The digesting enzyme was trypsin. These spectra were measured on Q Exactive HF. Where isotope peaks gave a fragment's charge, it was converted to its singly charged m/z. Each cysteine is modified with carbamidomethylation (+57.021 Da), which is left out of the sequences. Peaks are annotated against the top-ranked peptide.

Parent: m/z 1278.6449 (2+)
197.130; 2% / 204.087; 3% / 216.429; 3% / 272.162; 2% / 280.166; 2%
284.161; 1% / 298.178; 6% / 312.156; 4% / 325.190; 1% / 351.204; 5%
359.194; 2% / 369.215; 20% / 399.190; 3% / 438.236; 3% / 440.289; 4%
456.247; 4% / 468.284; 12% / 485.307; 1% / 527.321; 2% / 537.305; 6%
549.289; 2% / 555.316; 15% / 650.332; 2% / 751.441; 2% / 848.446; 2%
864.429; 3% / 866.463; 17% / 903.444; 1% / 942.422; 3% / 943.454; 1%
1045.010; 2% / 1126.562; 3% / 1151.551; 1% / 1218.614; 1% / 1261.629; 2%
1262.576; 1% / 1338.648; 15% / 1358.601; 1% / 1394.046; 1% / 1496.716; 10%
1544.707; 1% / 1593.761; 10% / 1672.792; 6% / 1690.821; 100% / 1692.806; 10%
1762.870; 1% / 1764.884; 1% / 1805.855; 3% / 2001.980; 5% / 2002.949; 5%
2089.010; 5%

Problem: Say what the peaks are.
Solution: y5 = 549.289; y6 = 650.332; y8 = 864.429; y10 = 1126.562; y12 = 1338.648; y14 = 1496.716; y16 = 1690.821; y17 = 1805.855; y19 = 2001.980; y20 = 2089.010; y20^2+ = 1045.010; b2 = 197.130; b3 = 298.178; b4 = 369.215; b5 = 468.284; b6 = 555.316; b8 = 751.441; b9 = 866.463; y16-H2O = 1672.792; b3-H2O = 280.166; b4-H2O = 351.204; b6-H2O = 537.305; b9-H2O = 848.446; a5 = 440.289; a6 = 527.321; internal VTA = 272.162; internal VSP = 284.161; internal PVD = 312.156; internal TAVS = 359.194; internal SPVD = 399.190

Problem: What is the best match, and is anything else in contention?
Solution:
1) PVTAVSPVDPPGTPDYVDVTSESVK [0.99]

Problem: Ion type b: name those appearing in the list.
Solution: b2, b3, b4, b5, b6, b8 and b9.

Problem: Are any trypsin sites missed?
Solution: Zero.